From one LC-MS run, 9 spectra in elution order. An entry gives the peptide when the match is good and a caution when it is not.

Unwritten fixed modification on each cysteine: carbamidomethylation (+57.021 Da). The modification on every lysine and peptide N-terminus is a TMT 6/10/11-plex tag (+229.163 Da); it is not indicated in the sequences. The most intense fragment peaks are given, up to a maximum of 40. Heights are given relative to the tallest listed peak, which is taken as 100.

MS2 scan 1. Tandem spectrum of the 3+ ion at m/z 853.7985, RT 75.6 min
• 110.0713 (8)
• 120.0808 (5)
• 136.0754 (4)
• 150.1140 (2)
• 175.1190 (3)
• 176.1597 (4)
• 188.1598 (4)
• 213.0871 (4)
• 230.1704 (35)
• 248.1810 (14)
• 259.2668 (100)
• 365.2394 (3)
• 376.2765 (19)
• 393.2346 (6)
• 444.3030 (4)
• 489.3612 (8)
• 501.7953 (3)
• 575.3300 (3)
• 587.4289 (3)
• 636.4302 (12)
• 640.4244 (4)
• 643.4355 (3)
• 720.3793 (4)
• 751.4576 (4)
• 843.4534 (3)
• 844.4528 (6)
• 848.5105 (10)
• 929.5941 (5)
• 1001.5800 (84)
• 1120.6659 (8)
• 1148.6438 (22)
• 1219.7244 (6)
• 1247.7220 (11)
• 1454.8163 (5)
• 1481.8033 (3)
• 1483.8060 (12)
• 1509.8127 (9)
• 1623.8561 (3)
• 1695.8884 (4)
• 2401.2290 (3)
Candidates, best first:
- KQGNDFVFDNSPDFLK isolated at M+1, very strong
Labelled peaks:
| m/z | ion |
|---|---|
| 376.28 | y1 |
| 489.36 | y2 |
| 636.43 | y3 |
| 751.46 | y4 |
| 848.51 | y5 |
| 587.43 | b1 |
| 1001.58 | b5 |
| 1148.64 | b6 |
| 1247.72 | b7 |
| 1509.81 | b9 |
| 1623.86 | b10 |
| 1219.72 | a7 |
| 213.09 | internal PD |
| 120.08 | imm(F) |
| 230.17 | cleaved tag |

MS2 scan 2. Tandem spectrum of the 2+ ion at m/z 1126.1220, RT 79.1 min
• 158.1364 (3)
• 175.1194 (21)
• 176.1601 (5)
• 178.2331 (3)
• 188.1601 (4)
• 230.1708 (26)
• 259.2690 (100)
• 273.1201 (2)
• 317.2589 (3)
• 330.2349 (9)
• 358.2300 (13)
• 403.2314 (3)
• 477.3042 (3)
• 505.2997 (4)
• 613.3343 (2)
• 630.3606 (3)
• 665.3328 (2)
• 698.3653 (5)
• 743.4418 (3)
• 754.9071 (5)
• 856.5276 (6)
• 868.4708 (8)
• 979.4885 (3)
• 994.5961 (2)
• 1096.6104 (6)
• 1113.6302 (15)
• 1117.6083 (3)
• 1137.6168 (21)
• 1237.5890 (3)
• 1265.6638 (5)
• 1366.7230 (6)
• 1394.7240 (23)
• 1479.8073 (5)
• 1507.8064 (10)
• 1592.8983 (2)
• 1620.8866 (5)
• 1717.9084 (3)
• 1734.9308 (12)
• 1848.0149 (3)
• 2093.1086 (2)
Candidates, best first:
- QFCKDQELLNILDR isolated at M+1, very strong
Labelled peaks:
| m/z | ion |
|---|---|
| 175.12 | y1 |
| 403.23 | y3 |
| 630.36 | y5 |
| 743.44 | y6 |
| 856.53 | y7 |
| 1113.63 | y9 |
| 358.23 | b1 |
| 505.30 | b2 |
| 665.33 | b3 |
| 1137.62 | b5 |
| 1394.72 | b7 |
| 1507.81 | b8 |
| 1620.89 | b9 |
| 1734.93 | b10 |
| 1848.01 | b11 |
| 273.12 | y2-17 |
| 613.33 | y5-17 |
| 1096.61 | y9-17 |
| 1717.91 | b10-17 |
| 330.23 | a1 |
| 477.30 | a2 |
| 1366.72 | a7 |
| 1479.81 | a8 |
| 1592.90 | a9 |
| 230.17 | cleaved tag |

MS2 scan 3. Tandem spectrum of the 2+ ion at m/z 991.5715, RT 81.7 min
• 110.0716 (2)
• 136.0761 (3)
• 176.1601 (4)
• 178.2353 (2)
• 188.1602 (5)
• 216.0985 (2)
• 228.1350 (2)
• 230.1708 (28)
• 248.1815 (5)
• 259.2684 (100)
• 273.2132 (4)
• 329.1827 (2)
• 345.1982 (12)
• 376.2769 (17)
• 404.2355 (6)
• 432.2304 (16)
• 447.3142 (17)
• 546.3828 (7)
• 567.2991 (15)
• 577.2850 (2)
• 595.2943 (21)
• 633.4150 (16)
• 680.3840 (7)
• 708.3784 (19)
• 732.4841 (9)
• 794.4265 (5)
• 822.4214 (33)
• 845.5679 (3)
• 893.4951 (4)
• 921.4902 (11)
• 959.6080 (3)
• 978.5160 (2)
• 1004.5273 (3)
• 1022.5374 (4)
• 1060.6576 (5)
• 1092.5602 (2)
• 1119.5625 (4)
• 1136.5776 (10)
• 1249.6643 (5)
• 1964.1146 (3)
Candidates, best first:
- DSYLNVTNIVSVAK isolated at M+1, very strong
Labelled peaks:
| m/z | ion |
|---|---|
| 376.28 | y1 |
| 447.31 | y2 |
| 546.38 | y3 |
| 633.42 | y4 |
| 732.48 | y5 |
| 845.57 | y6 |
| 959.61 | y7 |
| 1060.66 | y8 |
| 345.20 | b1 |
| 432.23 | b2 |
| 595.29 | b3 |
| 708.38 | b4 |
| 822.42 | b5 |
| 921.49 | b6 |
| 1022.54 | b7 |
| 1136.58 | b8 |
| 1249.66 | b9 |
| 577.29 | b3-18 |
| 1004.53 | b7-18 |
| 1119.56 | b8-17 |
| 404.24 | a2 |
| 567.30 | a3 |
| 680.38 | a4 |
| 794.43 | a5 |
| 893.50 | a6 |
| 216.10 | internal TN |
| 228.14 | internal LN |
| 329.18 | internal TNI |
| 136.08 | imm(Y) |
| 230.17 | cleaved tag |

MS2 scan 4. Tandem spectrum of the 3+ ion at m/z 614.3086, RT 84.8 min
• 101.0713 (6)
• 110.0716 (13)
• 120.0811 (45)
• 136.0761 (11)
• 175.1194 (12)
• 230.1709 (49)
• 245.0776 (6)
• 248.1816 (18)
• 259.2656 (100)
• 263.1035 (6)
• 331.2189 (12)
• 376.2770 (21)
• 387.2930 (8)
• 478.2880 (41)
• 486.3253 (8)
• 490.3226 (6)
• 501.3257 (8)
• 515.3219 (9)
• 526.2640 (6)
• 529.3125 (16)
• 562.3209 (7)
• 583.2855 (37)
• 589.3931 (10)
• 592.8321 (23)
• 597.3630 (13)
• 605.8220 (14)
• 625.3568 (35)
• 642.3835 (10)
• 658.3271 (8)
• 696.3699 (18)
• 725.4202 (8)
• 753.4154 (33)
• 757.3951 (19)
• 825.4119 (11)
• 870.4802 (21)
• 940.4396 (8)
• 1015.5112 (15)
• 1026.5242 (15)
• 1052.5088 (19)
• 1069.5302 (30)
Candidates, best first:
- TFFQFDELGTSYR isolated at M+1, very strong
Labelled peaks:
| m/z | ion |
|---|---|
| 175.12 | y1 |
| 526.26 | y4 |
| 583.29 | y5 |
| 696.37 | y6 |
| 825.41 | y7 |
| 940.44 | y8 |
| 331.22 | b1 |
| 478.29 | b2 |
| 625.36 | b3 |
| 753.42 | b4 |
| 1015.51 | b6 |
| 597.36 | a3 |
| 725.42 | a4 |
| 101.07 | imm(Q) |
| 120.08 | imm(F) |
| 136.08 | imm(Y) |
| 230.17 | cleaved tag |

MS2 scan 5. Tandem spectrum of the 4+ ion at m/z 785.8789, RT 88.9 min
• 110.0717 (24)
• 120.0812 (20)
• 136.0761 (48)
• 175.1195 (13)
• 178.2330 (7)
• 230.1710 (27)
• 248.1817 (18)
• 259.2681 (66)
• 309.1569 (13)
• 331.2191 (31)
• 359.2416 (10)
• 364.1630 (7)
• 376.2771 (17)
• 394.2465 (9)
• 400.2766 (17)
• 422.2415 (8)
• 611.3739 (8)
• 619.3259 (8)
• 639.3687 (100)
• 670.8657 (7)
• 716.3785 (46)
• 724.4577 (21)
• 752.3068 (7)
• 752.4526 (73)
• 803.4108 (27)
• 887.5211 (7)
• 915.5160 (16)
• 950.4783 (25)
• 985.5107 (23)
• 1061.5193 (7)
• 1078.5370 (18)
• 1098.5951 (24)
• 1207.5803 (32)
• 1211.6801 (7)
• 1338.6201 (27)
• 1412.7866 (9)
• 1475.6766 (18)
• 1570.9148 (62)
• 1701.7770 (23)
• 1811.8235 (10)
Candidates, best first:
- TPPNLYM[Oxidation]TFQPEHMEQFSPMEALR isolated at M+1, very strong
Labelled peaks:
| m/z | ion |
|---|---|
| 175.12 | y1 |
| 359.24 | y3 |
| 619.33 | y5 |
| 716.38 | y6 |
| 803.41 | y7 |
| 950.48 | y8 |
| 1078.54 | y9 |
| 1207.58 | y10 |
| 1338.62 | y11 |
| 1475.68 | y12 |
| 1701.78 | y14 |
| 331.22 | b1 |
| 639.37 | b4 |
| 752.45 | b5 |
| 915.52 | b6 |
| 1061.52 | y9-17 |
| 1811.82 | y15-18 |
| 400.28 | a2 |
| 611.37 | a4 |
| 724.46 | a5 |
| 887.52 | a6 |
| 309.16 | internal PPN |
| 364.16 | internal PEH |
| 422.24 | internal PPNL |
| 752.31 | internal PEHMEQ |
| 110.07 | imm(H) |
| 120.08 | imm(F) |
| 136.08 | imm(Y) |
| 230.17 | cleaved tag |

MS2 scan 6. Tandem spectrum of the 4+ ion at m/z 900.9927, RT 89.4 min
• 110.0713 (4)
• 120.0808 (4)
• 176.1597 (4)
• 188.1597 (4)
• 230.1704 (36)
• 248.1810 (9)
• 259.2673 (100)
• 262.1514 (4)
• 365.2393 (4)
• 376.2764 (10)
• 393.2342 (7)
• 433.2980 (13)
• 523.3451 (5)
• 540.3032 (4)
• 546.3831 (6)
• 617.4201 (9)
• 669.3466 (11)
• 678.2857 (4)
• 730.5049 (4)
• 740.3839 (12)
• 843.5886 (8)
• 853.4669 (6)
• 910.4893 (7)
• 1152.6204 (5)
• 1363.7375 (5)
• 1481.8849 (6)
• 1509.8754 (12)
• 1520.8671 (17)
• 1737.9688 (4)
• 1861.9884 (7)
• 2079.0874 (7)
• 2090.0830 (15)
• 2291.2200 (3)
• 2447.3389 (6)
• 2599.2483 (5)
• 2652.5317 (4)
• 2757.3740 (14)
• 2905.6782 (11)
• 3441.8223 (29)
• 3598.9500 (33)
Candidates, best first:
- YFEALGLEKPMPEDGYRGEDIIAIGK isolated at M+2, very strong
Labelled peaks:
| m/z | ion |
|---|---|
| 376.28 | y1 |
| 433.30 | y2 |
| 546.38 | y3 |
| 617.42 | y4 |
| 730.50 | y5 |
| 843.59 | y6 |
| 1520.87 | y12 |
| 1861.99 | y15 |
| 2090.08 | y17 |
| 2447.34 | y18 |
| 393.23 | b1 |
| 540.30 | b2 |
| 669.35 | b3 |
| 740.38 | b4 |
| 853.47 | b5 |
| 910.49 | b6 |
| 1152.62 | b8 |
| 1509.88 | b9 |
| 1737.97 | b11 |
| 2079.09 | b14 |
| 365.24 | a1 |
| 1481.88 | a9 |
| 3598.95 | precursor |
| 120.08 | imm(F) |
| 230.17 | cleaved tag |

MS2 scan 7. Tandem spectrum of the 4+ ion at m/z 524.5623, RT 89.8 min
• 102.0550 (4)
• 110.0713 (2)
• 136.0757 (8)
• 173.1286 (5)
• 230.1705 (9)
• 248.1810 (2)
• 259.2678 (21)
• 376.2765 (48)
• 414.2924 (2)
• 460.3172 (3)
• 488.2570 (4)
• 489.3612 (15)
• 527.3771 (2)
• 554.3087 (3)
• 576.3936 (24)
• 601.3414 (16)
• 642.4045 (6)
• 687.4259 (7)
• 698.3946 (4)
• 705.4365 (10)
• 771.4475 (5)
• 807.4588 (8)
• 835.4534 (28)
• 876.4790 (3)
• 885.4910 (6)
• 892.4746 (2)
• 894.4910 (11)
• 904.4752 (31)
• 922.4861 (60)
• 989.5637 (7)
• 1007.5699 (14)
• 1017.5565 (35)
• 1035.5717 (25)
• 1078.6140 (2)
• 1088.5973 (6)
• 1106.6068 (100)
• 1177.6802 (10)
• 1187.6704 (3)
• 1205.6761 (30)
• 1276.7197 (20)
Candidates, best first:
- EEIPHSIAVAIESIK isolated at M+1, very strong
Labelled peaks:
| m/z | ion |
|---|---|
| 376.28 | y1 |
| 489.36 | y2 |
| 576.39 | y3 |
| 705.44 | y4 |
| 488.26 | b2 |
| 601.34 | b3 |
| 698.39 | b4 |
| 835.45 | b5 |
| 922.49 | b6 |
| 1035.57 | b7 |
| 1106.61 | b8 |
| 1205.68 | b9 |
| 1276.72 | b10 |
| 687.43 | y4-18 |
| 904.48 | b6-18 |
| 1017.56 | b7-18 |
| 1088.60 | b8-18 |
| 1187.67 | b9-18 |
| 807.46 | a5 |
| 894.49 | a6 |
| 1007.57 | a7 |
| 1078.61 | a8 |
| 1177.68 | a9 |
| 102.06 | imm(E) |
| 110.07 | imm(H) |
| 230.17 | cleaved tag |

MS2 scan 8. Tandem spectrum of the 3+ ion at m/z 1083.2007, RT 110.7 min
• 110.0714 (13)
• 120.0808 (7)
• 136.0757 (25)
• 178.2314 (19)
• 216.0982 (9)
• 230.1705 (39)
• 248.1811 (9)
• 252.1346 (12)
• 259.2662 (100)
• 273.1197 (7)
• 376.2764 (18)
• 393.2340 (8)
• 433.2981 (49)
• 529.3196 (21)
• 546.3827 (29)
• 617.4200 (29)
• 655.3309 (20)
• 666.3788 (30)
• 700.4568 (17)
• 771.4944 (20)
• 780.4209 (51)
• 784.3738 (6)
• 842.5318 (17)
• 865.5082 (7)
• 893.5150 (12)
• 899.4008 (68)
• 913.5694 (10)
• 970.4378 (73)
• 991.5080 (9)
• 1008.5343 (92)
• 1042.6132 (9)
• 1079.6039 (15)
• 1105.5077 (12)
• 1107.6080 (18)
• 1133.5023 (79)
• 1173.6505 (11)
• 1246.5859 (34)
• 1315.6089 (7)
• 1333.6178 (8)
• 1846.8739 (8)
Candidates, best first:
- YFDEDAYLSQSGQLYM[Oxidation]EAAAMALGK isolated at M+1, weak
- YFDEDAYLSQSGQLYMEAAAM[Oxidation]ALGK isolated at M+1, weak
Labelled peaks (top candidate):
| m/z | ion |
|---|---|
| 376.28 | y1 |
| 433.30 | y2 |
| 546.38 | y3 |
| 617.42 | y4 |
| 393.23 | b1 |
| 655.33 | b3 |
| 784.37 | b4 |
| 899.40 | b5 |
| 970.44 | b6 |
| 1133.50 | b7 |
| 1246.59 | b8 |
| 1333.62 | b9 |
| 1846.87 | b14 |
| 1173.65 | y10-64 |
| 1315.61 | b9-18 |
| 1105.51 | a7 |
| 216.10 | internal SQ |
| 273.12 | internal QSG |
| 120.08 | imm(F) |
| 136.08 | imm(Y) |
| 230.17 | cleaved tag |

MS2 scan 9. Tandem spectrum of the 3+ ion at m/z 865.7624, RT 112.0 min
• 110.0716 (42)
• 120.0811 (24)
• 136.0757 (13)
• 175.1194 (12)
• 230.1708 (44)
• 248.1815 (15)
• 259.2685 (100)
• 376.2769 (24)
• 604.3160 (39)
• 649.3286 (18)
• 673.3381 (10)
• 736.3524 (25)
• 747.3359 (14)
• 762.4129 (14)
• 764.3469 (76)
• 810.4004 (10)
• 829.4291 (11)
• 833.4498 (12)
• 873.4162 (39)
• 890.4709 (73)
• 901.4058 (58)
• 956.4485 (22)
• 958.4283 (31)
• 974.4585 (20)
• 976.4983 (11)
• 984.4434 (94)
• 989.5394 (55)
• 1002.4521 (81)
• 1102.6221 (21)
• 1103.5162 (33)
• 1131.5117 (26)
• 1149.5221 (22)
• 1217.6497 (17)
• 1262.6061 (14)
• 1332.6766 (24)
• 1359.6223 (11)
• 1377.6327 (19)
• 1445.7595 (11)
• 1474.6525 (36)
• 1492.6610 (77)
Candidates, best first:
- STGECHTFLDDIVGAISAAASSR isolated at M+1, very strong
Labelled peaks:
| m/z | ion |
|---|---|
| 175.12 | y1 |
| 649.33 | y7 |
| 762.41 | y8 |
| 833.45 | y9 |
| 890.47 | y10 |
| 989.54 | y11 |
| 1102.62 | y12 |
| 1217.65 | y13 |
| 1332.68 | y14 |
| 1445.76 | y15 |
| 604.32 | b4 |
| 764.35 | b5 |
| 901.41 | b6 |
| 1002.45 | b7 |
| 1149.52 | b8 |
| 1262.61 | b9 |
| 1377.63 | b10 |
| 1492.66 | b11 |
| 984.44 | b7-18 |
| 1131.51 | b8-18 |
| 1359.62 | b10-18 |
| 1474.65 | b11-18 |
| 736.35 | a5 |
| 873.42 | a6 |
| 974.46 | a7 |
| 110.07 | imm(H) |
| 120.08 | imm(F) |
| 230.17 | cleaved tag |

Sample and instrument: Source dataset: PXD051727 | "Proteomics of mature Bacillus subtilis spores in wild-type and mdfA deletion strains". The sample derives from Bacillus subtilis PY79. The sample: strain: PY79; material: mature spores; extract: high pH reversed-phase peptide fraction; fraction: 5. The sample was digested using trypsin. Recorded on Orbitrap Fusion.